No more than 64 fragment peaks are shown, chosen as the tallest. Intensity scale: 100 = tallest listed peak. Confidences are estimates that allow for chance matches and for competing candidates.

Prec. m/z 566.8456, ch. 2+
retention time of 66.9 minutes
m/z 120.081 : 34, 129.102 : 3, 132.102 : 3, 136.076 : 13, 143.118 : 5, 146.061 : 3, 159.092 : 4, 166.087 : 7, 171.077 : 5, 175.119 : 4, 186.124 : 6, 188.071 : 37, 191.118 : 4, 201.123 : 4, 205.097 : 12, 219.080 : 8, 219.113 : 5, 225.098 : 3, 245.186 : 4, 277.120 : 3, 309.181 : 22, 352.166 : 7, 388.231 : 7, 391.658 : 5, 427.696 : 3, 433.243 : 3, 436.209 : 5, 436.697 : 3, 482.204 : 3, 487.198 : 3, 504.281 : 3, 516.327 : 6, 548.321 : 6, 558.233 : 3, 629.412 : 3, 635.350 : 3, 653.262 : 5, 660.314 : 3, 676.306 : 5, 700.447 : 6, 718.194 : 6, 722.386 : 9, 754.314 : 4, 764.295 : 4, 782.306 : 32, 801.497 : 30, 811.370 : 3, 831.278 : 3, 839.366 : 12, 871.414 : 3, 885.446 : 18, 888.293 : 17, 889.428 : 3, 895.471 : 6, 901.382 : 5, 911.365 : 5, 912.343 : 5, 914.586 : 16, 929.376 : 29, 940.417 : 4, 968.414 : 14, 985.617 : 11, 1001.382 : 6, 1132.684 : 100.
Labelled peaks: 1132.684 [precursor], 120.081 [imm F], 801.497 [y_8], 914.586 [y_9], 985.617 [y_10], 388.231 [y_4], 700.447 [y_7], 516.327 [y_5], 219.113 [b_2], 175.119 [y_1], 191.118 [a_2], 504.281 [b_5], 433.243 [b_4], 629.412 [y_6]
Possible sequences: {"FAITAIKGVGR": "99%"}
Error: +0.2 ppm | Intensity explained: 38% | Cleavages seen: 8 of 10 | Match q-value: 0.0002 | Neutral mass: 1131.677 Da
Probable co-eluting peptide: HSEQGNEFW, charge 2, m/z 567.24; its peaks: 205.097 [y_1], 225.098 [b_2], 352.166 [y_2], 482.204 [b_4], 653.262 [b_6], 782.306 [b_7], 929.376 [b_8]

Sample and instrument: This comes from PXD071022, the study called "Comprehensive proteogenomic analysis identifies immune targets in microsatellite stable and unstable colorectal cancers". Sample organism: Homo sapiens. Sample conditions: material: primary tumor tissue (colon); clinical group: colorectal adenocarcinoma; extract: HLA class I peptides (W6/32 immunoprecipitation). Was there a digestion step? No, the peptides were measured without protease treatment. Instrument of acquisition: Orbitrap Ascend.